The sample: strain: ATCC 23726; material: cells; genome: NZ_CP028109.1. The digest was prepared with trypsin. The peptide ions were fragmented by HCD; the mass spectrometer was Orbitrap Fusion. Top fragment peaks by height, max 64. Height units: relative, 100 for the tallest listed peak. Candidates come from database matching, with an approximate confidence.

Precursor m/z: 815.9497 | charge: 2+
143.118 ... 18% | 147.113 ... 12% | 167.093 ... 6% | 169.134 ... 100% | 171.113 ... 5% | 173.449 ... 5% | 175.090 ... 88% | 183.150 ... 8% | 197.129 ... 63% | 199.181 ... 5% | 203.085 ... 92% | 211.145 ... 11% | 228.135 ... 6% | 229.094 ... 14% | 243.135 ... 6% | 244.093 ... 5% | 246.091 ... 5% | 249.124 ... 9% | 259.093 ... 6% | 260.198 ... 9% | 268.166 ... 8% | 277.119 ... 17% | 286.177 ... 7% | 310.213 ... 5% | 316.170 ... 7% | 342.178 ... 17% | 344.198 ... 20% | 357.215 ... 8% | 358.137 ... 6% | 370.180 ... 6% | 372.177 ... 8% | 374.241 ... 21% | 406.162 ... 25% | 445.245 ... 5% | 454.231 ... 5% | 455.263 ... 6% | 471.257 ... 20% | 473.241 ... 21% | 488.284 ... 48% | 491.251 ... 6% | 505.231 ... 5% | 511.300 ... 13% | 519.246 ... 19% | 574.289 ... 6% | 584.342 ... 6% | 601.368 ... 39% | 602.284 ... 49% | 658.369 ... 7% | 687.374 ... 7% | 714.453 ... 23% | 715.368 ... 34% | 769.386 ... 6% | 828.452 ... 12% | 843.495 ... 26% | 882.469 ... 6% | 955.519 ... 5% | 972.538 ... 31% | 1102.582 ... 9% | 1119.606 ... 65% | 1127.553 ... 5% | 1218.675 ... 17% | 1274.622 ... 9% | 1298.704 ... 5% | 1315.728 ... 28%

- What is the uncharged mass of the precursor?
  Multiplying (m/z − 1.00728) by 2 gives a neutral mass of 1629.885 Da.

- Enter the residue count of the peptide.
  Length: 14 residues.

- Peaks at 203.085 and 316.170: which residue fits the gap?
  A residue mass of 113.084, that of leucine or isoleucine (L/I), matches the observed gap of 113.085.

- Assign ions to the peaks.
  y_1 147.11; int PV-CO 169.13; a_2 175.09; int LP-CO 183.15; int PV 197.13; b_2 203.09; int LP 211.15; int IN 228.14; int NN 229.09; int EI 243.14; int FE-CO 249.12; int EE 259.09; y_2 260.20; int FE 277.12; int LPV 310.21; b_3 316.17; int INN 342.18; int PVF 344.20; y_3-NH3 357.22; int EEI 372.18; y_3 374.24; int FEE 406.16; int IINN 455.26; y_4-NH3 471.26; int PVFE 473.24; y_4 488.28; int VFEE 505.23; int FEEI 519.25; y_5-NH3 584.34; y_5 601.37; int PVFEE 602.28; y_11 2+ 658.37; y_6 714.45; int PVFEEI 715.37; y_7 843.50; y_8-NH3 955.52; y_8 972.54; y_9-NH3 1102.58; y_9 1119.61; y_10 1218.68; y_11-NH3 1298.70; y_11 1315.73

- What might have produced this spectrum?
  AMLPVFEEIINNLK
Chance of being right: 99%

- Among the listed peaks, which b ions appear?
  b2 and b3.

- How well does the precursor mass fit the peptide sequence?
  +3.0 ppm, based on a calculated m/z of 815.9473.

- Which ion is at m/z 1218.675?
  m/z 1218.675 is y_10: the last 10 residues (VFEEIINNLK), charge 1+.

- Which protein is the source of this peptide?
  Lipid-A-disaccharide synthase (lpxB, D5RAK6), residues 190 to 203.